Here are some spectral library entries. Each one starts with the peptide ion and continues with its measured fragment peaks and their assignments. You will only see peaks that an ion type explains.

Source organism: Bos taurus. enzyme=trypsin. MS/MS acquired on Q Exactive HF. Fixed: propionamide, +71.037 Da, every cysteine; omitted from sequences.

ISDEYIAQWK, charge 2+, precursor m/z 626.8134
<pre>
102.055	351 (imm(E))
129.102	823 (y1-H2O)
130.086	262 (y1-NH3)
136.076	999 (imm(Y))
147.113	430 (y1)
159.092	891 (imm(W))
173.128	515 (a2)
183.112	160 (b2-H2O)
201.123	498 (b2)
333.191	217 (y2)
645.370	234 (y5)
808.435	237 (y6)
1052.505	284 (y8)
1139.538	296 (y9)
</pre>
Confidence in the match: 0.99

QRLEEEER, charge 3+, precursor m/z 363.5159
<pre>
84.045	537 (imm(E-H2O))
86.097	999 (imm(L/I))
102.055	577 (imm(E))
112.087	99 (imm(R-NH3))
158.092	84 (y1-NH3)
175.119	440 (y1)
268.140	434 (b2-NH3)
285.166	87 (b2)
286.150	84 (y2-H2O)
304.162	462 (y2)
357.512	237 (parent-H2O³⁺)
381.225	238 (b3-NH3)
415.194	111 (y3-H2O)
433.204	260 (y3)
480.744	89 (y7²⁺)
510.268	141 (b4-NH3)
544.238	116 (y4-H2O)
562.250	130 (y4)
</pre>
Confidence in the match: 0.99

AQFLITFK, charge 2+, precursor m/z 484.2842
<pre>
84.081	121 (imm(K-NH3))
86.097	999 (imm(L/I))
101.070	115 (imm(Q))
120.081	335 (imm(F))
129.103	211 (y1-H2O)
147.113	187 (y1)
183.076	444 (b2-NH3)
200.103	723 (b2)
215.139	170 (int IT)
261.160	171 (int FL)
294.181	148 (y2)
395.228	310 (y3)
439.757	150 (y7-H2O²⁺)
768.467	423 (y6)
</pre>
Confidence in the match: 0.99